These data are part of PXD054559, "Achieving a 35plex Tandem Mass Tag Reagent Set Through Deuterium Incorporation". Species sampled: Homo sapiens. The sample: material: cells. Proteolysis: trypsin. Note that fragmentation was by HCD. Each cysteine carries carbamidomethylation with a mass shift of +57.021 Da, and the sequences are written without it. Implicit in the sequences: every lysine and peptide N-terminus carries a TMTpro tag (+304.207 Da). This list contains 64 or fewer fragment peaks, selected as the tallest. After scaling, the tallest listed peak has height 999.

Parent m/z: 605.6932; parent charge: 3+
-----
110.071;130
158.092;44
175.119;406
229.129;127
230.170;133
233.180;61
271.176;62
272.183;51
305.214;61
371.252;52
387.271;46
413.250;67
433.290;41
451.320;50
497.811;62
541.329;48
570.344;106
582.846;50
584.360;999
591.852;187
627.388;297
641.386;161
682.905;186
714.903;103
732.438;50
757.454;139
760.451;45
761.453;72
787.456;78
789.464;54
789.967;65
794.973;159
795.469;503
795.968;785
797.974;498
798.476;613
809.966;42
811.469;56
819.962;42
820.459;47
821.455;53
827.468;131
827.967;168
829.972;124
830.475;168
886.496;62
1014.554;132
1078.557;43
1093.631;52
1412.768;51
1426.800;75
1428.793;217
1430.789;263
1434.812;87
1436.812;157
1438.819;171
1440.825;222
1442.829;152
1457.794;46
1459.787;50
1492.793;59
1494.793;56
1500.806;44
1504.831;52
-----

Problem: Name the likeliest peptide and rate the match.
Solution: KQESTVM[Oxidation]VLR
Confidence: firm

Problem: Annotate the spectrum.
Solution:
precursor-CH4SO+++	584.360
y1	175.119
b7	1428.793
b5++	591.852
b6++	641.386
y7-CH4SO	757.454
y9-CH4SO	1014.554
b7++	714.903
y8-CH4SO	886.496
y2-NH3	271.176
b3++	497.811
whole tag	305.214
y7	821.455
b5-H2O++	582.846
b4++	541.329
y3	387.271
y1-NH3	158.092
y9	1078.557
b2++	433.290